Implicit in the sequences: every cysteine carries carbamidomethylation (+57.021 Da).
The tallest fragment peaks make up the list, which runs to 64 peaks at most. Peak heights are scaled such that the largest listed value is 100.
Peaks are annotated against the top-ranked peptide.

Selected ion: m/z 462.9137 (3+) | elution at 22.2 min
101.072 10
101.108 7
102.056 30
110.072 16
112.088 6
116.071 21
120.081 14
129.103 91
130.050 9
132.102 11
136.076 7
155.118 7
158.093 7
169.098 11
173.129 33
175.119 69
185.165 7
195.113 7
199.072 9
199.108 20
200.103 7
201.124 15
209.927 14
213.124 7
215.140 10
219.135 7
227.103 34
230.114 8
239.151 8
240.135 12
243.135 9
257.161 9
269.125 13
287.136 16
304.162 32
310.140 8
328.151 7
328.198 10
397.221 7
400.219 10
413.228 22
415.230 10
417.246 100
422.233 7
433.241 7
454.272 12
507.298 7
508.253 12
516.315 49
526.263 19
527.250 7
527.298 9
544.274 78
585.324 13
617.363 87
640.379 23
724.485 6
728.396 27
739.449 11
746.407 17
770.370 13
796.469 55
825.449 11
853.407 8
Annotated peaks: 175.119 [y1+ +R], 304.162 [y2+ +E], 417.246 [y3+ +I], 516.315 [y4+ +V], 617.363 [y5+ +T], 746.407 [y6+ +E], 422.233 [y7++ +P], 257.161 [b2+ +KQ], 328.198 [b3+ +A], 415.230 [b4+ +S], 544.274 [b5+ +E], 770.370 [b7+ +PE], 158.093 [y1-NH3+], 287.136 [y2-NH3+], 400.219 [y3-NH3+], 728.396 [y6-H2O+], 825.449 [y7-H2O+], 413.228 [y7-H2O++], 239.151 [b2-H2O+], 240.135 [b2-NH3+], 397.221 [b4-H2O+], 526.263 [b5-H2O+], 527.250 [b5-NH3+], 853.407 [b8-H2O+], 101.108 [a1+], 173.129 [int(TV-CO)], 199.108 [int(EP-CO)], 200.103 [int(QA)], 201.124 [int(TV)], 215.140 [int(IE-CO)], 227.103 [int(EP)], 243.135 [int(IE)], 310.140 [int(PET-H2O)], 328.151 [int(PET)], 101.072 [immonium Q], 102.056 [immonium E], 112.088 [immonium R-NH3]
Sequences that fit:
1) KQASEPETVIER, probability 99%
Modifications: none; Explained intensity: 67%; Bonds covered: 10 of 11; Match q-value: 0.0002

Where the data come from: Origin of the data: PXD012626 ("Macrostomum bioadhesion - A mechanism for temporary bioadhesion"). Biological source: Macrostomum lignano. Conditions of this sample: strain: DV1; material: tail tissue; extract: deglycosylated. Digestion: Lys-N. Spectra from Q Exactive, fragmentation method HCD.